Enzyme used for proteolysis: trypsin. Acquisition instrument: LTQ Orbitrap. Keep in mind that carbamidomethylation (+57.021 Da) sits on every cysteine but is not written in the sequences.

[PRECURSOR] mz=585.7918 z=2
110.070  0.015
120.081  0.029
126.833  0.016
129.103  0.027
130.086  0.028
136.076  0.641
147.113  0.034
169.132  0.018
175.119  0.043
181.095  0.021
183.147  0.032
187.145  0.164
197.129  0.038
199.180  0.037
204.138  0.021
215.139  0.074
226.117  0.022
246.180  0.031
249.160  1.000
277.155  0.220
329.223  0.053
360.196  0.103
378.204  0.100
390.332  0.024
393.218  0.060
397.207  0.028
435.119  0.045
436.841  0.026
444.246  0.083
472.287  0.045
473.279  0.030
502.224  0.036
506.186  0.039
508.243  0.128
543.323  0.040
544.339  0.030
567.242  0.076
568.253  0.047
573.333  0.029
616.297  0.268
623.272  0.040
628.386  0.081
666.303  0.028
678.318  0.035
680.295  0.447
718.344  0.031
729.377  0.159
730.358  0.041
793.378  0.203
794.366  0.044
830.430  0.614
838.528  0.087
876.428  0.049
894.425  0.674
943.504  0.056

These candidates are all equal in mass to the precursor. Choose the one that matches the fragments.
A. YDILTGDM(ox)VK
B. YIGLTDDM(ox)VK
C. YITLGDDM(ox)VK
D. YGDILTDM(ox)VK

The answer is C, YITLGDDM(ox)VK.

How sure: 99%
Ion assignments: 129.10 y1-H2O+ | 130.09 y1-NH3+ | 136.08 immonium Y | 147.11 y1+ | 187.15 int(IT-CO) | 197.13 int(IT-H2O) | 215.14 int(IT) | 246.18 y2+ | 249.16 a2+ | 277.16 b2+ | 360.20 b3-H2O+ | 378.20 b3+ | 393.22 y3+ | 435.12 int(GDDM(ox)) | 444.25 y4-CH4SO+ | 473.28 b4-H2O+ | 508.24 y4+ | 616.30 y6-CH4SO+ | 623.27 y5+ | 680.30 y6+ | 729.38 y7-CH4SO+ | 793.38 y7+ | 830.43 y8-CH4SO+ | 894.43 y8+